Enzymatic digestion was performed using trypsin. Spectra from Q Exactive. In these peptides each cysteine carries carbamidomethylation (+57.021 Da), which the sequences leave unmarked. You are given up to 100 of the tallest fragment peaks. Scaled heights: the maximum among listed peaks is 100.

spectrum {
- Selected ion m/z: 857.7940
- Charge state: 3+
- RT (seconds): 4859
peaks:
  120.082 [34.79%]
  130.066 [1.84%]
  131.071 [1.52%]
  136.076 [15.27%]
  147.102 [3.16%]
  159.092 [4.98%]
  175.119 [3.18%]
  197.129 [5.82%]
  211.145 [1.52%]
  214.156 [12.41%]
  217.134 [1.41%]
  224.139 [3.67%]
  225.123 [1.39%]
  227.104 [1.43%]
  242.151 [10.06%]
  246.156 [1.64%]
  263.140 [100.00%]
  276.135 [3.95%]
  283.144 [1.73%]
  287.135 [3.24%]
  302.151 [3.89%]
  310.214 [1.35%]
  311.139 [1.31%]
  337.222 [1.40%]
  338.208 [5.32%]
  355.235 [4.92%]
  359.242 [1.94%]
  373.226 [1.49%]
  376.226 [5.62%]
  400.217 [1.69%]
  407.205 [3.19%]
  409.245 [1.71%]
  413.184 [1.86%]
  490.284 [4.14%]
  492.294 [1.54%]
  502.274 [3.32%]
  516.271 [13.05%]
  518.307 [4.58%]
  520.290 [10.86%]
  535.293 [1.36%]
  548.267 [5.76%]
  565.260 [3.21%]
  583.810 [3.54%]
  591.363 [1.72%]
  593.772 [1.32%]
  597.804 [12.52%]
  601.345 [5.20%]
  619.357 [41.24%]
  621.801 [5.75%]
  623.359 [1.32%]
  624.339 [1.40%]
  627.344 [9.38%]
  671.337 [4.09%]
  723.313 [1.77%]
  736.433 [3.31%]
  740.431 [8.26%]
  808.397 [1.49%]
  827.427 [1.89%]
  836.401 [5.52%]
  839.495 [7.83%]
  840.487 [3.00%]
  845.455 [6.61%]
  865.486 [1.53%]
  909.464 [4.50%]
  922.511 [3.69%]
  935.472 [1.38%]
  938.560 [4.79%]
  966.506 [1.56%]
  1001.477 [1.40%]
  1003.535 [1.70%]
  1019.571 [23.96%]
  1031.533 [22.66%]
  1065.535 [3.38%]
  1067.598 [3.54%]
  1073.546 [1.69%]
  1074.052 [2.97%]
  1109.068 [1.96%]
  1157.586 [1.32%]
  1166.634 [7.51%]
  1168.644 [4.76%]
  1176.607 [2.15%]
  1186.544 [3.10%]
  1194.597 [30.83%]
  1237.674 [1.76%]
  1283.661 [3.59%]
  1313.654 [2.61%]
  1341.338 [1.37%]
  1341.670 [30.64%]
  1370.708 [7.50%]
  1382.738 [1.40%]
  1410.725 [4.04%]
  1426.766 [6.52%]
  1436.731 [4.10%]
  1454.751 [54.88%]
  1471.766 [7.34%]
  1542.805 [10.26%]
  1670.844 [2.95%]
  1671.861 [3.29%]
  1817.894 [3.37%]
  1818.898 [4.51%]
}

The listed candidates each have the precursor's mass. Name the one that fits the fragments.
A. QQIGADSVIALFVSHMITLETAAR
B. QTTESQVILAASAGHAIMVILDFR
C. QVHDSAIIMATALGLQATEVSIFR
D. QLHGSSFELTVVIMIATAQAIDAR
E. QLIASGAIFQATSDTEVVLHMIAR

Candidate E. The number of matched b and y ions is 2 for A, 1 for B, 2 for C, 6 for D and 21 for E.

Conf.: 0.99
Explained peaks:
  120.08 immonium F
  175.12 y1
  214.16 a2
  224.14 b2-H2O
  225.12 b2-NH3
  242.15 b2
  246.16 y2
  287.14 internal-ASGA
  337.22 b3-H2O
  338.21 b3-NH3
  355.24 b3
  359.24 y3
  409.25 b4-NH3
  490.28 y4
  623.36 b7-H2O
  624.34 b7-NH3
  627.34 y5
  736.43 b8-H2O
  740.43 y6
  827.43 y15-NH3^2
  839.50 y7
  909.46 y16^2
  938.56 y8
  1067.60 y9
  1073.55 y20^2
  1074.05 y20^2 13C
  1109.07 y21^2
  1168.64 y10
  1283.66 y11
  1370.71 y12
  1454.75 y13-NH3
  1471.77 y13
  1542.81 y14
  1670.84 y15
  1671.86 y15 13C
  1817.89 y16
  1818.90 y16 13C